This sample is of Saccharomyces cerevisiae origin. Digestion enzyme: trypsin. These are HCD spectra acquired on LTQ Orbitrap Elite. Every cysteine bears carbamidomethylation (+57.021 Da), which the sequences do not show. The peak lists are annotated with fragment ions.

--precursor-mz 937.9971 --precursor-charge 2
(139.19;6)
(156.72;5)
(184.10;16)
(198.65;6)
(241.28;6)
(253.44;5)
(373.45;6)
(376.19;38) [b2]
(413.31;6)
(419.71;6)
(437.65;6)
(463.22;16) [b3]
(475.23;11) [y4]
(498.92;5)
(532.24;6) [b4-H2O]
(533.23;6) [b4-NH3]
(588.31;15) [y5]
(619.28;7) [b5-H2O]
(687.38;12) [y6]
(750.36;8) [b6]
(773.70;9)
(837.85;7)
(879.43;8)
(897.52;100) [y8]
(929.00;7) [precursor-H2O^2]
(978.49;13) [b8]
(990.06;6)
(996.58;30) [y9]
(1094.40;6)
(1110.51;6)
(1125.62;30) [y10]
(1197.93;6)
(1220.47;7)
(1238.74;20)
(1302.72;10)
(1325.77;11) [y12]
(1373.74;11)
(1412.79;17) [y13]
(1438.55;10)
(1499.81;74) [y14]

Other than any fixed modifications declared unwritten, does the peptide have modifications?
Yes. What should be reported: succinylation on K2.

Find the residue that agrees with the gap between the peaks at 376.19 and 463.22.
Here the gap is 87.03, a match for serine (S) with its residue mass of 87.03.

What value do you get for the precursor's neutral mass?
1873.980 Da, from (m/z − 1.00728) × 2.

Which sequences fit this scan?
FK[Succinyl]SSSLEVPLVINGER - confident, 99%

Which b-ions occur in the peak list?
b2, b3, b6 and b8.

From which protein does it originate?
Delta-1-pyrroline-5-carboxylate dehydrogenase, mitochondrial (PUT2, P07275), residues 54 to 69.